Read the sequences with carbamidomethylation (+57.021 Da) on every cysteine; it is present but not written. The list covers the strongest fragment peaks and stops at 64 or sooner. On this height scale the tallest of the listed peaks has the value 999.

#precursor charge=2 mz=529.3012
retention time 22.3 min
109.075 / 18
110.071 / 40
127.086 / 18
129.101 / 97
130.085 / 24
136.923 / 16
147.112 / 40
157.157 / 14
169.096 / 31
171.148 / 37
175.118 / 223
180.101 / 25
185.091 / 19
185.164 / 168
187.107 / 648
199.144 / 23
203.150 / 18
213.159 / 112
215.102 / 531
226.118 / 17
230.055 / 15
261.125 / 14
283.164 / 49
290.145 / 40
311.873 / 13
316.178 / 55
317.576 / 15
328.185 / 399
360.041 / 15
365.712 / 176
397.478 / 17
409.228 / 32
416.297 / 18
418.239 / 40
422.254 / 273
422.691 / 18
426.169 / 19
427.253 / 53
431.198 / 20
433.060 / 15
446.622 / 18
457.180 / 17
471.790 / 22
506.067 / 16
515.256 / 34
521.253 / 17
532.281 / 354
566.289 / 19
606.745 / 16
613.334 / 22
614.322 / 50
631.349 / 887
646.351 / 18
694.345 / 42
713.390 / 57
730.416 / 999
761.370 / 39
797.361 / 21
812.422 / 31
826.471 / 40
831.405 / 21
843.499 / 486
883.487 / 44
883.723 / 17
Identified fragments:
| m/z | ion |
|---|---|
| 175.118 | y1 +R |
| 290.145 | y2 +D |
| 418.239 | y3 +K |
| 532.281 | y4 +N |
| 631.349 | y5 +V |
| 316.178 | y5++ |
| 730.416 | y6 +V |
| 365.712 | y6++ |
| 843.499 | y7 +I |
| 422.254 | y7++ |
| 471.790 | y8++ +V |
| 215.102 | b2 +DV |
| 328.185 | b3 +I |
| 427.253 | b4 +V |
| 883.487 | b8 |
| 515.256 | y4-NH3 |
| 613.334 | y5-H2O |
| 614.322 | y5-NH3 |
| 713.390 | y6-NH3 |
| 826.471 | y7-NH3 |
| 187.107 | a2 |
| 171.148 | int. VV-CO |
| 185.164 | int. VI-CO |
| 199.144 | int. VV |
| 213.159 | int. VI |
Interpretation: DVIVVNKDR
Assignment confidence: 99%
Modified residues: none; Chemical formula: C45H80N14O15; Error: -4.6 ppm; Bonds covered: 8 of 8; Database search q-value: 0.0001; Source protein: 3-hydroxyacyl-CoA dehydrogenase, NAD-binding (Fjoh_4753, A5FAL7); Observed mass: 1056.588 Da; Residues the ladder does not order: none

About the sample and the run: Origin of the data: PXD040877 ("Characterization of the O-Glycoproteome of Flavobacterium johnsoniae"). Source organism: Flavobacterium johnsoniae UW101. Sample conditions: strain: UW101; material: soluble fraction; extract: SDS-PAGE gel bands, trypsin digest. The proteins had been digested by trypsin. Spectra were acquired on Orbitrap Fusion Lumos.